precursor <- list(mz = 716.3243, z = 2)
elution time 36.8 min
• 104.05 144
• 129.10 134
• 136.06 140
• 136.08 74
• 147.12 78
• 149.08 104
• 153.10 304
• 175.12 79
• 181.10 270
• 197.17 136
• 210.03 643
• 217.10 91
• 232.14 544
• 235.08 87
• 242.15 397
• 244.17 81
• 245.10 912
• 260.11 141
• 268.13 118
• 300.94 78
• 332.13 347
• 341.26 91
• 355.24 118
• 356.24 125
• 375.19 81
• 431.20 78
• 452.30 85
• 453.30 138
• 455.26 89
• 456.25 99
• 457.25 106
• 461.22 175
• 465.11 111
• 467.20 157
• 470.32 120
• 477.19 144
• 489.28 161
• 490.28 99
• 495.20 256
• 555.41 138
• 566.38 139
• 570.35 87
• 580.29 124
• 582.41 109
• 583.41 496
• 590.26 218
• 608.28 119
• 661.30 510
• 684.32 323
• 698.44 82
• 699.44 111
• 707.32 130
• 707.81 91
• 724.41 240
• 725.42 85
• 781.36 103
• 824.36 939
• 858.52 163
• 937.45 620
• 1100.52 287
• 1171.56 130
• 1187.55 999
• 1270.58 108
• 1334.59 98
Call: PM(+15.99)SYLYAENDGR (near certain)
Calculated mass: 1430.6136 Da
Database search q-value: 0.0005
Residues the ladder does not order: N9-D10
Explained peaks:
- imm(M), 104.05
- imm(Y), 136.08
- y1, 175.12
- b2-CH4SO, 181.10
- a2, 217.10
- y2, 232.14
- int(M(+15.99)S), 235.08
- b2, 245.10
- b3-CH4SO, 268.13
- b3, 332.13
- b4-CH4SO, 431.20
- y4, 461.22
- a4, 467.20
- b4-H2O, 477.19
- b4, 495.20
- a5, 580.29
- y5, 590.26
- b5, 608.28
- y6, 661.30
- precursor-CH4SO++, 684.32
- precursor-H2O++, 707.32
- precursor-NH3++, 707.81
- y7, 824.36
- y8, 937.45
- y9, 1100.52
- y10, 1187.55
- y11-CH4SO, 1270.58
- y11, 1334.59

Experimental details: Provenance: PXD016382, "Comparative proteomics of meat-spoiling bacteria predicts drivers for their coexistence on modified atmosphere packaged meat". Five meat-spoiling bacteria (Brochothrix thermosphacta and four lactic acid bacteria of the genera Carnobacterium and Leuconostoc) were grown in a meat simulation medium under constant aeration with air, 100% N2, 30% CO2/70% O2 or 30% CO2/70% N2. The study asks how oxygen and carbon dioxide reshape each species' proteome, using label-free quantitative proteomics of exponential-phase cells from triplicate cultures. Sample conditions: material: bacterial cells; medium: meat simulation medium; time: exponential growth phase. Proteolysis: trypsin. MS2 spectra: HCD, acquired on Q Exactive HF-X.